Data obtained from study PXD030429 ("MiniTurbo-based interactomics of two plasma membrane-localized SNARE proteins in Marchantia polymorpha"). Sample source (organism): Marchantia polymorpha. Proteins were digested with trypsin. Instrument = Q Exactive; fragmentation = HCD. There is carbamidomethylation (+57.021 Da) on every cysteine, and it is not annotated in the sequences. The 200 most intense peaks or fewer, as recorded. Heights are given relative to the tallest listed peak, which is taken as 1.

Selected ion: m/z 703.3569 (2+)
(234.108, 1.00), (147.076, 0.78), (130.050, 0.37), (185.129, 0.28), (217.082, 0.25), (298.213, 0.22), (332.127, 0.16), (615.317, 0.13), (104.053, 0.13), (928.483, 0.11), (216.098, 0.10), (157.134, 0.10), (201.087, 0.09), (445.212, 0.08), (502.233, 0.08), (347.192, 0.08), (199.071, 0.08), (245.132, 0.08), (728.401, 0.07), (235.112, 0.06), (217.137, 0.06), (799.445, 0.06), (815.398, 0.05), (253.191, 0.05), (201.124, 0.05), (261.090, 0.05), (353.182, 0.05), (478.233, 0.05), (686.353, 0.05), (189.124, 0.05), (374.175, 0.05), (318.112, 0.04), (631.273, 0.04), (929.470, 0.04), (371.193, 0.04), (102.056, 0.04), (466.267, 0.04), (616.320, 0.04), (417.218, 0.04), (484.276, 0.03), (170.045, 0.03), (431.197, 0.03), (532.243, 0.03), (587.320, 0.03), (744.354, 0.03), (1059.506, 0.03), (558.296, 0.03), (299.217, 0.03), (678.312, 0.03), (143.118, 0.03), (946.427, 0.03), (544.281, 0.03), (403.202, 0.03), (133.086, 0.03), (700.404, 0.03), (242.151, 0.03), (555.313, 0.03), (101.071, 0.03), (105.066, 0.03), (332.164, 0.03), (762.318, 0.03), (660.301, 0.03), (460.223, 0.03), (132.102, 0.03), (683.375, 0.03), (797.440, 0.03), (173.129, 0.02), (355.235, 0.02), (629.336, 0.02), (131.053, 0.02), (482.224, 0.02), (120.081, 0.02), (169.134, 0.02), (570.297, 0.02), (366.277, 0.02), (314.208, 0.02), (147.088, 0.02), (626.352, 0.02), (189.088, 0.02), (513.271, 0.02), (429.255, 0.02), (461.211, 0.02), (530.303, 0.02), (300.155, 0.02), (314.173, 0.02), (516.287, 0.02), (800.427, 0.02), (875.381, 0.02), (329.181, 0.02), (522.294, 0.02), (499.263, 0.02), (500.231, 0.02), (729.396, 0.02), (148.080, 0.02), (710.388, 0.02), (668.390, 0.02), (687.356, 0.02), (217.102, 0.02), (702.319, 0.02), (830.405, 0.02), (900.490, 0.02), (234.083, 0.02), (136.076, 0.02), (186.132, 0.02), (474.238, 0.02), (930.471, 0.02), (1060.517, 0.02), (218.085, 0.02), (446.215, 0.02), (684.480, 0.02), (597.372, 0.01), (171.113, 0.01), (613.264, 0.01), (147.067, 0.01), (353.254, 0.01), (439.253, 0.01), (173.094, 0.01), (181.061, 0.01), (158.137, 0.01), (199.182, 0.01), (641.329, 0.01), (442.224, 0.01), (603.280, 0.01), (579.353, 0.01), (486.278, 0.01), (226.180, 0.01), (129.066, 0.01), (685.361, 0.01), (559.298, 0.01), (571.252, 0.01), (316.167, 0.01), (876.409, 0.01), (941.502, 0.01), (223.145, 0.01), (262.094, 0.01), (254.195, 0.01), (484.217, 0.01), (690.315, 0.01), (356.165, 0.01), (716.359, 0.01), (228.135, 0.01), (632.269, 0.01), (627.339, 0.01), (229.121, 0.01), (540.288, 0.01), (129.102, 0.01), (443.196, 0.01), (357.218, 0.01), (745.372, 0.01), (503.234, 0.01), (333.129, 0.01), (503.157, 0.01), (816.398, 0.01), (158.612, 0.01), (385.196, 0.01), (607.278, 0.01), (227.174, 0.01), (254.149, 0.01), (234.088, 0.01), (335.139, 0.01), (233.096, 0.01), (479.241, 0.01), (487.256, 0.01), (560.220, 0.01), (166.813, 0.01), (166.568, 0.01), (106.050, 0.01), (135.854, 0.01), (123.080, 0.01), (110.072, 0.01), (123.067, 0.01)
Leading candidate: ALLMEGIAEMLSQ
Estimated probability: 0.99
Mods: none
Monoisotopic mass: 1404.6993 Da
Precursor mass error: -0.0 ppm
Intensity explained: 72%
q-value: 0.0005
Protein's organism: Marchantia polymorpha
Termini: one end was not made by the enzyme
Order not shown by the fragments: A1-L2
Ions assigned:
* 101.07 = immonium Q
* 102.06 = immonium E
* 104.05 = immonium M
* 129.07 = y1-H2O
* 130.05 = y1-NH3
* 131.05 = y1-NH3 13C
* 143.12 = internal GI-CO
* 147.08 = y1
* 148.08 = y1 13C
* 157.13 = a2
* 158.14 = a2 13C
* 171.11 = internal GI
* 173.09 = internal AE-CO
* 173.13 = internal LS-CO
* 185.13 = b2
* 186.13 = b2 13C
* 199.18 = internal LL-CO
* 201.09 = internal AE
* 201.12 = internal LS
* 216.10 = y2-H2O
* 217.08 = y2-NH3
* 217.10 = y2-H2O 13C
* 217.14 = internal LM-CO
* 218.09 = y2-NH3 13C
* 227.17 = internal LL
* 233.10 = internal ME-CO
* 234.11 = y2
* 235.11 = y2 13C
* 242.15 = internal GIA
* 245.13 = internal LM
* 261.09 = internal ME
* 262.09 = internal ME 13C
* 298.21 = b3
* 299.22 = b3 13C
* 300.16 = internal EGI
* 314.17 = internal IAE
* 318.11 = internal MEG
* 329.18 = y3-H2O
* 332.13 = internal AEM
* 332.16 = internal MLS
* 333.13 = internal AEM 13C
* 347.19 = y3
* 356.17 = internal LME-H2O
* 371.19 = internal EGIA
* 374.18 = internal LME
* 429.26 = b4
* 431.20 = internal LMEG
* 445.21 = internal IAEM
* 446.22 = internal IAEM 13C
* 460.22 = y4-H2O
* 461.21 = y4-NH3
* 478.23 = y4
* 479.24 = y4 13C
* 487.26 = internal LLME
* 530.30 = a5
* 540.29 = b5-H2O
* 558.30 = b5
* 559.30 = b5 13C
* 587.32 = a6
* 607.28 = y5
* 615.32 = b6
* 616.32 = b6 13C
* 660.30 = y6-H2O
* 678.31 = y6
* 700.40 = a7
* 710.39 = b7-H2O
* 728.40 = b7
* 799.45 = b8
* 830.41 = y8-H2O
* 900.49 = a9
* 928.48 = b9